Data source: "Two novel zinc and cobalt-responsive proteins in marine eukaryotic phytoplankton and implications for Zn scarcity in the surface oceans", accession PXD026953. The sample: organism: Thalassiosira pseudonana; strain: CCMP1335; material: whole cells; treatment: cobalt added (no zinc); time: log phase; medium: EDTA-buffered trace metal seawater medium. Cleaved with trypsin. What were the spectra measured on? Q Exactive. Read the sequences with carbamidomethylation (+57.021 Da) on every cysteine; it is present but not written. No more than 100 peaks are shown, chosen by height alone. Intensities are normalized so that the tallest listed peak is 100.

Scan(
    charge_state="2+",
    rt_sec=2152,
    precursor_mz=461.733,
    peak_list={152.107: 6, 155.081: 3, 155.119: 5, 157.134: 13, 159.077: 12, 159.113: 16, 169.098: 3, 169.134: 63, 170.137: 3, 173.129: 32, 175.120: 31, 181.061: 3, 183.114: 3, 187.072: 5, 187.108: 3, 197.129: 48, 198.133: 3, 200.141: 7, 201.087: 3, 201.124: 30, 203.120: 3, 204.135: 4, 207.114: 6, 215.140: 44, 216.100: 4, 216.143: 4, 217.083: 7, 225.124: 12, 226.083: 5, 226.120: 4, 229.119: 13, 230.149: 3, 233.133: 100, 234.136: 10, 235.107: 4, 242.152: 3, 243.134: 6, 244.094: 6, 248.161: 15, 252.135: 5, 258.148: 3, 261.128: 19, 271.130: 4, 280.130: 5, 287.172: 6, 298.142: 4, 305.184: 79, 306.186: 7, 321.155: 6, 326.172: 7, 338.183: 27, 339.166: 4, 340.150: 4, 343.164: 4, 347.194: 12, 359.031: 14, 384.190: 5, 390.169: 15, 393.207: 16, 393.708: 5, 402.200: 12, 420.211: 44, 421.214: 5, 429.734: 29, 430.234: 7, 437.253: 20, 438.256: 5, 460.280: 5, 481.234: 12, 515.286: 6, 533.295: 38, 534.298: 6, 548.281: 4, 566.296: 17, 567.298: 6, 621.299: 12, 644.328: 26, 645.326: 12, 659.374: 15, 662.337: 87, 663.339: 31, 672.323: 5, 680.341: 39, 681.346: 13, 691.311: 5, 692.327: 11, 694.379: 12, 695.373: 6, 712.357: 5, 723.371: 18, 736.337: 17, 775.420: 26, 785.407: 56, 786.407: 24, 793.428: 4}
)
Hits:
1) M(ox)IEIDGTK [firm, 99%]
Monoisotopic mass: 921.4477 Da | Intensity explained: 45% | Bonds covered: 6 of 7 | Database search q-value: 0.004 | From protein: phosphopyruvate hydratase (ENO2, B8C355) | Residues whose order the peaks leave open: T7-K8
Marked peaks: a2 (233.13); y6 (662.34); y3 (305.18); b2-CH4SO (197.13); y4 (420.21); y5 (533.30); y6 13C (663.34); parent-CH4SO^2 (429.73); y6-H2O (644.33); y7 (775.42); b2 (261.13); b3 (390.17); y2 (248.16); y6-H2O 13C (645.33); y4-H2O (402.20); a2 13C (234.14); b3-CH4SO (326.17); y3 13C (306.19); parent-CH4SO^2 13C (430.23); y5 13C (534.30); y5-H2O (515.29); y3-H2O (287.17); y4 13C (421.21); b7-CH4SO (712.36); y5-H2O^2 (258.15); b2-CH4SO 13C (198.13); y2-H2O (230.15)